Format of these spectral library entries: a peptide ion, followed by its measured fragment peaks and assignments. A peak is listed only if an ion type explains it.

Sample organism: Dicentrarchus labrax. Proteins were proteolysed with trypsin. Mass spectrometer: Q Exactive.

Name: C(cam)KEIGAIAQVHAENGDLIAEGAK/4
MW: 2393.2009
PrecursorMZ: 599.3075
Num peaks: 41
173.092 3 internal-AE-CO
185.128 6 internal-AI
200.103 7 internal-AQ
201.087 6 internal-AE
201.123 5 y2-NH3
209.103 6 internal-HA
218.150 6 y2
237.134 4 internal-VH
256.165 4 internal-AIA
258.108 14 internal-AEG
271.122 6 b2-H2O
272.106 7 b2-NH3
275.171 29 y3
286.140 4 internal-GDL
289.132 11 b2
329.145 4 internal-AEGA
371.193 4 internal-EIGA
386.203 9 y4-H2O
400.165 4 b3-H2O
404.213 16 y4
418.175 17 b3
436.230 5 internal-AQVH
475.250 100 y5
531.258 8 b4
588.282 6 b5
588.334 52 y6
604.314 4 b11^2
641.307 5 b6-H2O
659.317 42 b6
662.826 6 y13^2
701.418 18 y7
772.401 12 b7
811.912 8 y16^2
838.891 7 b16-NH3^2
847.400 17 b16^2
873.471 5 y9
903.948 5 b17^2
987.509 5 y10
1116.551 5 y11
1187.594 8 y12
1324.643 4 y13
How sure: 0.99

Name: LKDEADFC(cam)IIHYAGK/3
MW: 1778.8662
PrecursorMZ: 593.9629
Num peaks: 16
129.102 100 y1-H2O
130.086 12 y1-NH3
136.076 14 imm. Y
147.113 15 y1
186.124 4 y2-H2O
204.134 16 y2
242.186 5 b2
258.145 6 y3-NH3
275.171 9 y3
414.215 4 internal-IHY
438.235 12 y4
575.293 15 y5
688.376 10 y6
769.852 4 y13^2
819.393 4 b7
961.486 5 y8
How sure: 0.99

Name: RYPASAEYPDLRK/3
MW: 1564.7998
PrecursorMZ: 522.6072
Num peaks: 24
129.102 30 y1-H2O
130.087 22 y1-NH3
136.076 100 imm. Y
147.113 23 y1
201.087 6 internal-AE
303.213 5 y2
314.692 13 y5^2
320.172 5 b2
416.298 56 y3
488.262 6 b4
531.325 18 y4
557.282 14 b5-H2O
575.293 14 b5
611.353 6 y5-NH3
618.338 11 a6
628.378 56 y5
646.331 30 b6
747.380 26 a7
774.418 5 y6-NH3
775.373 76 b7
791.441 13 y6
910.438 5 a8
920.482 6 y7
938.434 6 b8
How sure: 0.99